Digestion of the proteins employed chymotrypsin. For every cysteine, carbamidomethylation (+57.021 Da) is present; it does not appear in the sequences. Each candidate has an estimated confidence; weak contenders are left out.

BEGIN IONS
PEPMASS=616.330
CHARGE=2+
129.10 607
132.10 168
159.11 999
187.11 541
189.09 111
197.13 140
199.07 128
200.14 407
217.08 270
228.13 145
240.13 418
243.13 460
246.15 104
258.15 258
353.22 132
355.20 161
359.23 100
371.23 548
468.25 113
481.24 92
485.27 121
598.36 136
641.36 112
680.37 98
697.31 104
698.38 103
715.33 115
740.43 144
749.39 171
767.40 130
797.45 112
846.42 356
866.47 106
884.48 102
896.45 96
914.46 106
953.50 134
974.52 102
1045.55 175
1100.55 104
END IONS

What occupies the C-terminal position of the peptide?
Leucine or isoleucine (L/I)

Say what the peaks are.
159.11 (a2+) | 187.11 (b2+) | 243.13 (y2-H2O+) | 240.13 (b3-H2O+) | 200.14 (internal AK) | 846.42 (y9+) | 217.08 (internal SE) | 258.15 (b3+) | 1045.55 (y11+) | 132.10 (y1+) | 355.20 (internal PGTV) | 740.43 (b8+) | 953.50 (b11-H2O+) | 199.07 (internal SE-H2O) | 641.36 (b7+) | 797.45 (b9+) | 189.09 (internal SE-CO) | 866.47 (b10-H2O+) | 1100.55 (b12+) | 884.48 (b10+) | 974.52 (y10+)

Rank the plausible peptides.
SVAKPGTVGSSEL
Confidence: confident, 99%
Other candidates: none

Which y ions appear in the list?
y1, y9, y10 and y11.